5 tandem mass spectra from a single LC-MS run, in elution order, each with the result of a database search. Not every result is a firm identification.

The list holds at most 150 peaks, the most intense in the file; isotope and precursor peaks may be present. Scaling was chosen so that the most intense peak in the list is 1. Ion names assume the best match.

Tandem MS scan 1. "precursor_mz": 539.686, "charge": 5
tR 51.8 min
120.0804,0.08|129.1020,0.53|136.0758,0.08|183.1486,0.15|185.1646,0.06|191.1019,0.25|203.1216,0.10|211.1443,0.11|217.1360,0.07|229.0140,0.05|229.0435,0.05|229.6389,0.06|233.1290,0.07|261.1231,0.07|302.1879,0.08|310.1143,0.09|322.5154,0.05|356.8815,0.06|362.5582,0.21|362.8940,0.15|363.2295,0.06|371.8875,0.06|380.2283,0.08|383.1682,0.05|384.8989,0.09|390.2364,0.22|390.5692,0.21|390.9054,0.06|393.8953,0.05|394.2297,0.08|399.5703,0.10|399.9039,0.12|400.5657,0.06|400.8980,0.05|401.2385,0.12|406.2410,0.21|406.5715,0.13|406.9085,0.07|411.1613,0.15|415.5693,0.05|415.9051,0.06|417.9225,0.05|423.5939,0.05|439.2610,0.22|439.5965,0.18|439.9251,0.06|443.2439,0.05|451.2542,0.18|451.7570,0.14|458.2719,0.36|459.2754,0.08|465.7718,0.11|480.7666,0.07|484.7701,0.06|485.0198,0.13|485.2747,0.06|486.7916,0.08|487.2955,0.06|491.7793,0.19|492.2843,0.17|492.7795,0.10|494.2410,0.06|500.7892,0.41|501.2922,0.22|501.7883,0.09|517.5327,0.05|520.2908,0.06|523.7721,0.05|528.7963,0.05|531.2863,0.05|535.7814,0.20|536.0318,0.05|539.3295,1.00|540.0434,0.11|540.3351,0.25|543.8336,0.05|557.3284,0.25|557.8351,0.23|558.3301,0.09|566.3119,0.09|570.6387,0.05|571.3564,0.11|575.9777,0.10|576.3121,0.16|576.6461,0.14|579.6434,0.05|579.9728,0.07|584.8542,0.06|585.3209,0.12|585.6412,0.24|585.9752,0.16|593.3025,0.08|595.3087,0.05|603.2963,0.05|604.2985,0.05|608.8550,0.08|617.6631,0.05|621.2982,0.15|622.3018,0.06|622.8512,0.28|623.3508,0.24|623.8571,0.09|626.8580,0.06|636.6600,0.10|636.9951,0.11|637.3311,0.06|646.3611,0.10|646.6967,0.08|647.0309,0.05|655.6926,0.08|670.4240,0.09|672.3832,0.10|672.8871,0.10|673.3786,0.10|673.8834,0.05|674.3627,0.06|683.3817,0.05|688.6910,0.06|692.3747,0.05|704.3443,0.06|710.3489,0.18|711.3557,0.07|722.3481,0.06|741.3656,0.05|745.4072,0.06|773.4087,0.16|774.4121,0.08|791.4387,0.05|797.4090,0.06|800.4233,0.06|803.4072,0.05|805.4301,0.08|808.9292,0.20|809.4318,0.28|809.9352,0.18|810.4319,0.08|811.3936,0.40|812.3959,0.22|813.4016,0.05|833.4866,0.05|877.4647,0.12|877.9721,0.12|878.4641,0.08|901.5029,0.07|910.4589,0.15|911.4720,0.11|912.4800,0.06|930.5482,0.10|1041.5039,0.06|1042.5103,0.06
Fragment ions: 458.27 y4 | 229.64 y4^2+ | 571.36 y5 +L | 670.42 y6 +V | 833.49 y7 +Y | 930.55 y8 +P | 465.77 y8^2+ | 808.93 y14^2+ | 617.66 y16^3+ +AY | 636.66 y17^3+ +G | 688.69 y19^3+ +GV | 129.10 b2^2+ +KK | 394.23 b7^2+ | 722.35 y13-NH3^2+ | 800.42 y14-NH3^2+ | 531.29 b10-NH3^2+ | 136.08 immonium Y | 459.28 y4 M+1 | 637.00 y17^3+ M+1 | 637.33 y17^3+ M+2 | 809.43 y14^2+ M+1 | 809.94 y14^2+ M+2 | 810.43 y14^2+ M+3
Top hit: KKM[Oxidation]NLGVGAYRDDN[Deamidated]GKPYVLPSVR (favoured); alternatively KKM[Oxidation]N[Deamidated]LGVGAYRDDNGKPYVLPSVR (outside chance)

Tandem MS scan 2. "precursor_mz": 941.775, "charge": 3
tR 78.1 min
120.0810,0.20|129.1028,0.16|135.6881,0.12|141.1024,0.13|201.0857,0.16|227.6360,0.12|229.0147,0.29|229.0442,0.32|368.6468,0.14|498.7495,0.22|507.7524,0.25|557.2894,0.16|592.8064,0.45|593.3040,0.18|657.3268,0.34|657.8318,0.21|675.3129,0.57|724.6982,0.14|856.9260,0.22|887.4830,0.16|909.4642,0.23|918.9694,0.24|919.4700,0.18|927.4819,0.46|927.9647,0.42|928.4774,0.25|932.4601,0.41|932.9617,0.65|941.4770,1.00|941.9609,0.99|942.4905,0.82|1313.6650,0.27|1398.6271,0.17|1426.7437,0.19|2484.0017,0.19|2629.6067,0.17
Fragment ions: 675.31 y6 | 557.29 b4 | 927.48 b7 +EQL | 507.75 b8^2+ +S | 592.81 b10^2+ +VA | 1313.67 b11 +E | 657.33 b11^2+ | 1426.74 b12 +I | 856.93 b15^2+ +TNA | 120.08 b2-H2O^2+ | 909.46 b7-H2O | 498.75 b8-H2O^2+ | 201.09 int AE | 593.30 b10^2+ M+1 | 657.83 b11^2+ M+1 | 928.48 b7 M+1
Top hit: [Carbamidomethyl]-KAYHEQLSVAEITNAC[Carbamidomethyl]FEPANQM[Oxidation]V (outside chance); alternatively KAYHE[Carbamidomethyl]QLSVAEITNAC[Carbamidomethyl]FEPANQM[Oxidation]V (outside chance); alternatively KAYH[Carbamidomethyl]EQLSVAEITNAC[Carbamidomethyl]FEPANQM[Oxidation]V (outside chance)

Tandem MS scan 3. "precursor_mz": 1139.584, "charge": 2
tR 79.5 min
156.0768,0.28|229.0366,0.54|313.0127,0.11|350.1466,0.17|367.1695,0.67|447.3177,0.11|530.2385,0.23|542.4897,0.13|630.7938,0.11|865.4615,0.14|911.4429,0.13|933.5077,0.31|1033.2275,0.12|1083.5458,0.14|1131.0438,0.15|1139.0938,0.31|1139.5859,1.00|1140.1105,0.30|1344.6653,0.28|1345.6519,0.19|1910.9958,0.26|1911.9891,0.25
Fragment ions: 156.08 y1 +H | 367.17 y3 +PN | 530.24 y4 +Y | 1344.67 y11 | 933.51 b8 | 1911.00 b16 | 350.15 y3-NH3 | 865.46 b15-H2O^2+ | 1911.99 b16 M+1
Top hit: KKLGTEEFPLIDQTFYPNH at M+1 (uncertain)

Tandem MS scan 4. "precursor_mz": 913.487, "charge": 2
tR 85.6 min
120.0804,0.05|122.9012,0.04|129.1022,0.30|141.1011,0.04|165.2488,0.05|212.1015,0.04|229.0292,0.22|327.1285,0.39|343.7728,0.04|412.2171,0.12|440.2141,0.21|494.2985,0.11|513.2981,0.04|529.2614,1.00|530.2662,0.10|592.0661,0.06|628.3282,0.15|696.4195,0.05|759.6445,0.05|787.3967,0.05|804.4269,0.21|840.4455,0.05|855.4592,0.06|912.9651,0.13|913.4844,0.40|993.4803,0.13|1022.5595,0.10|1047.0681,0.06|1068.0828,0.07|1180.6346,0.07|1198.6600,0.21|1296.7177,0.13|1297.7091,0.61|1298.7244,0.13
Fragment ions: 529.26 y6 | 628.33 y7 +V | 1022.56 y11 | 513.30 b5 | 804.43 b7 +YQ | 1198.66 b11 | 1297.71 b12 +V | 787.40 b7-NH3 | 1180.63 b11-H2O | 913.48 parent^2+ | 212.10 int PGG | 327.13 int PGGD | 440.21 int PGGDL | 494.30 int PPTVV | 530.27 y6 M+1
Top hit: KVGIN[Deamidated]YQPPTVVPGGDLA (uncertain)

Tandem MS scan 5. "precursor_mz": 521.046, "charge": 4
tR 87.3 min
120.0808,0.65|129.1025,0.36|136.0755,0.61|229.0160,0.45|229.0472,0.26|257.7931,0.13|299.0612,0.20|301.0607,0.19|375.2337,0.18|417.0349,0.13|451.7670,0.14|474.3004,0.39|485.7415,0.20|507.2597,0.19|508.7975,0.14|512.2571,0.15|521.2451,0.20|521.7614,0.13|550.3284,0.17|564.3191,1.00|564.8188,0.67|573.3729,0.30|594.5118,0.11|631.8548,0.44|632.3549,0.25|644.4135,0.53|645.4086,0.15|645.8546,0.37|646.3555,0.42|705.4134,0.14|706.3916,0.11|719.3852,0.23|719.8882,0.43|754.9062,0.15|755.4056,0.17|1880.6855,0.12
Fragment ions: 375.23 y3 +SRI | 474.30 y4 +V | 573.37 y5 +V | 644.41 y6 +A | 451.77 b7^2+ | 564.32 b9^2+ +PQ | 645.85 b10^2+ +Y | 719.39 b11^2+ +F | 754.91 b12^2+ +A | 120.08 immonium F | 136.08 immonium Y | 564.82 b9^2+ M+1 | 646.36 b10^2+ M+1 | 755.41 b12^2+ M+1
Top hit: RIITRDFPQYFAVVSRI (probable)
Modified residues: none | Elemental formula: C97H153N27O24 | Theoretical neutral mass: 2080.1582 Da | Stretches of unproven order: R1-F7, P8-Q9, S15-I17

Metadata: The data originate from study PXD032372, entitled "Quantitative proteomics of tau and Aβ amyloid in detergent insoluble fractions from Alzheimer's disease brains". Taxonomy: Homo sapiens. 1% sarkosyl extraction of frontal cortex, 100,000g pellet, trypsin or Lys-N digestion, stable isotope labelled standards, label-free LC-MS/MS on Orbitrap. Experimental condition: material: frontal cortex; clinical group: Alzheimer's disease. Enzyme used for proteolysis: Lys-N. Measured on Orbitrap Eclipse (HCD).